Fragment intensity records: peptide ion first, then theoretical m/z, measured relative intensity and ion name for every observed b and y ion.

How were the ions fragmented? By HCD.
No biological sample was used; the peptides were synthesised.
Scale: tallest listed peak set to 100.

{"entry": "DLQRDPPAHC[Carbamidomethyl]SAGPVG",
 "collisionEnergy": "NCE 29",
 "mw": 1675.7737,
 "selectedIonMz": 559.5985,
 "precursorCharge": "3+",
 "mz": [272.1605,515.7569,595.7722,628.3049,639.2882,660.8093,674.8068,703.3175],
 "intensity": [1,2,3,9,4,2,4,100],
 "ann": ["y(3)","b(9)^2","b(10)^2","b(5)","b(11)^2","y(13)^2","b(12)^2","b(13)^2"]}

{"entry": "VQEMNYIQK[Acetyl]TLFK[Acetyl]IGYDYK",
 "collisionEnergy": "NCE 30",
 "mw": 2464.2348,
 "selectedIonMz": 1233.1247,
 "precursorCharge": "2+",
 "mz": [147.1128,228.1343,310.1761,357.1768,425.2031,488.2173,588.2664,602.2603,645.2878,758.3719,765.3236,878.4077,928.4775,1006.4662,1075.5459,1176.5718,1188.6299,1277.6195,1289.6776,1459.7832,1587.8417,1700.9258,1863.9891],
 "intensity": [7,34,35,43,22,6,14,7,100,52,25,9,42,4,35,6,20,4,32,20,21,13,2],
 "ann": ["y(1)","b(2)","y(2)","b(3)","y(3)","b(4)","y(4)","b(5)","y(5)","y(6)","b(6)","b(7)","y(7)","b(8)","y(8)","b(9)","y(9)","b(10)","y(10)","y(11)","y(12)","y(13)","y(14)"]}

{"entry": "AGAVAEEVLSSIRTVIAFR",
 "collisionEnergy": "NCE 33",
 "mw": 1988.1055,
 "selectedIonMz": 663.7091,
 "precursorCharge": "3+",
 "mz": [129.0659,175.1190,200.1030,299.1714,370.2085,506.3085,531.8246,575.3406,631.8826,681.4168,745.9381,810.4594,845.9780,895.5121,959.5414],
 "intensity": [5,8,24,7,2,1,3,7,12,16,23,51,100,16,4],
 "ann": ["b(2)","y(1)","b(3)","b(4)","b(5)","y(4)","y(9)^2","y(10)^2","y(11)^2","y(12)^2","y(13)^2","y(14)^2","y(15)^2","y(16)^2","y(18)^2"]}

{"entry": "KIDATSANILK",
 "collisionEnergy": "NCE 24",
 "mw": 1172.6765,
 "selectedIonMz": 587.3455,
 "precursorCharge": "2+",
 "mz": [147.1128,242.1863,260.1969,357.2133,373.2809,401.2087,428.2504,457.7507,487.3239,514.2928,523.2980,529.2980,558.3610,616.3301,645.3930,687.3672,746.4407,801.4101,817.4778,914.4942,932.5048,1027.5782,1045.5887],
 "intensity": [30,30,28,24,4,7,8,11,4,4,3,7,6,3,14,3,21,18,27,28,100,21,54],
 "ann": ["y(1)","b(2)","y(2)","b(3)","y(3)","b(8)^2","b(4)","b(9)^2","y(4)","b(10)^2","y(10)^2","b(5)","y(5)","b(6)","y(6)","b(7)","y(7)","b(8)","y(8)","b(9)","y(9)","b(10)","y(10)"]}

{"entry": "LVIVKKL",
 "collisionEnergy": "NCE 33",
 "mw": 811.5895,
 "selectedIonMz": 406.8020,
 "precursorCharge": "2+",
 "mz": [132.1019,213.1598,260.1969,300.7258,326.2438,341.2547,350.2600,388.2918,487.3603,600.4443,699.5127],
 "intensity": [23,100,73,11,8,9,3,64,37,52,9],
 "ann": ["y(1)","b(2)","y(2)","y(5)^2","b(3)","b(6)^2","y(6)^2","y(3)","y(4)","y(5)","y(6)"]}

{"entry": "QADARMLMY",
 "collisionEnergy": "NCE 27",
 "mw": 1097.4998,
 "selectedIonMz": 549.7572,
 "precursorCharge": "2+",
 "mz": [182.0812,200.1030,313.1216,315.1299,337.1580,393.7000,450.2093,459.2202,542.2681,673.3086,713.3473,784.3844,786.3927,899.4114,917.4332,970.4485],
 "intensity": [100,8,43,2,2,8,30,11,2,7,5,18,31,59,26,18],
 "ann": ["y(1)","b(2)","y(2)","b(3)","b(6)^2","b(7)^2","y(7)^2","b(8)^2","b(5)","b(6)","y(5)","y(6)","b(7)","y(7)","b(8)","y(8)"]}

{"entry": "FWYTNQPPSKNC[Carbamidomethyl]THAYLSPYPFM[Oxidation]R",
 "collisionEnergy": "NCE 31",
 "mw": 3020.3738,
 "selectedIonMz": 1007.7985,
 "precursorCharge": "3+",
 "mz": [175.1190,322.1544,334.1550,497.2183,566.2755,598.2660,712.3090,729.3389,826.3916,840.3675,881.3937,886.8978,913.4236,916.9123,937.4203,994.4613,998.4440,1026.5077,1042.9877,1091.5140,1098.5020,1147.0284,1189.5710,1212.5648,1260.6082,1263.0886],
 "intensity": [9,4,100,21,12,11,9,7,29,17,8,3,25,8,3,9,5,16,15,69,3,8,13,5,12,5],
 "ann": ["y(1)","y(2)","b(2)","b(3)","y(4)","b(4)","b(5)","y(5)","y(6)","b(6)","b(14)^2","y(14)^2","y(7)","b(15)^2","b(7)","y(16)^2","b(16)^2","y(8)","y(17)^2","y(18)^2","b(18)^2","b(19)^2","y(9)","y(20)^2","y(10)","y(21)^2"]}

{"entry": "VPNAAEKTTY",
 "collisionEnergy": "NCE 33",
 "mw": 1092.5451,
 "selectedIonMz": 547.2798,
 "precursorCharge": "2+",
 "mz": [182.0812,197.1284,283.1288,311.1714,382.2085,453.2456,497.7456,512.2715,582.2882,641.3141,710.3832,712.3512,783.3883,811.4308,897.4312,912.4785,994.4840],
 "intensity": [27,11,25,5,5,3,100,13,4,14,4,26,24,4,30,3,10],
 "ann": ["y(1)","b(2)","y(2)","b(3)","b(4)","b(5)","y(9)^2","y(4)","b(6)","y(5)","b(7)","y(6)","y(7)","b(8)","y(8)","b(9)","y(9)"]}

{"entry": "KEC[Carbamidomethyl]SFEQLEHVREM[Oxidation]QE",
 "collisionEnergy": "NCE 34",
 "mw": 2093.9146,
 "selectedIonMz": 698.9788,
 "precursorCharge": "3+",
 "mz": [148.0604,258.1448,276.1190,391.1629,418.1755,423.1544,455.1922,472.7164,505.2075,644.7850,652.2759,694.3192,708.2981,722.3303,772.3698,781.3185,807.3665,836.8911,839.3805,909.3771,919.3958,944.4254,983.9171,1022.4612,1073.4680,1151.5038,1186.5521],
 "intensity": [100,39,17,33,22,11,11,61,22,22,56,22,89,17,17,78,89,17,22,61,33,83,28,28,44,22,22],
 "ann": ["y(1)","b(2)","y(2)","b(6)^2","b(3)","y(3)","b(7)^2","y(7)^2","b(4)","b(10)^2","b(5)","b(11)^2","y(5)","y(11)^2","b(12)^2","b(6)","y(6)","b(13)^2","y(13)^2","b(7)","y(14)^2","y(7)","y(15)^2","b(8)","y(8)","b(9)","y(9)"]}

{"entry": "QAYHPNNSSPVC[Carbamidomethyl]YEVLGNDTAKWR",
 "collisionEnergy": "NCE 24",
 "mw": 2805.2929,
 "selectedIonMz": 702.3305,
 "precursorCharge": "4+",
 "mz": [456.7016,474.2383,500.2252,530.7803,537.9243,580.3146,598.2782,603.2980,632.3087,644.8359,726.3675,769.6989,806.3828,855.9171,869.7397,890.4479,893.4187,904.4434,930.4227,947.4694,947.9595,999.4279,1060.5535],
 "intensity": [6,19,19,19,19,25,6,94,12,25,44,25,69,19,6,12,6,100,12,19,19,19,6],
 "ann": ["b(8)^2","y(8)^2","b(4)","y(9)^2","y(13)^3","y(10)^2","b(11)^2","y(15)^3","y(16)^3","y(11)^2","y(12)^2","y(20)^3","y(13)^2","y(14)^2","y(22)^3","y(7)","y(23)^3","y(15)^2","b(16)^2","y(8)","y(16)^2","b(9)","y(9)"]}

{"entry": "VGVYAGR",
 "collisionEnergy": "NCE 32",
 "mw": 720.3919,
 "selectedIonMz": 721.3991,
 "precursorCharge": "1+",
 "mz": [175.1190,232.1404,256.1656,303.1775,419.2289,466.2408,490.2660],
 "intensity": [100,20,77,32,28,34,35],
 "ann": ["y(1)","y(2)","b(3)","y(3)","b(4)","y(4)","b(5)"]}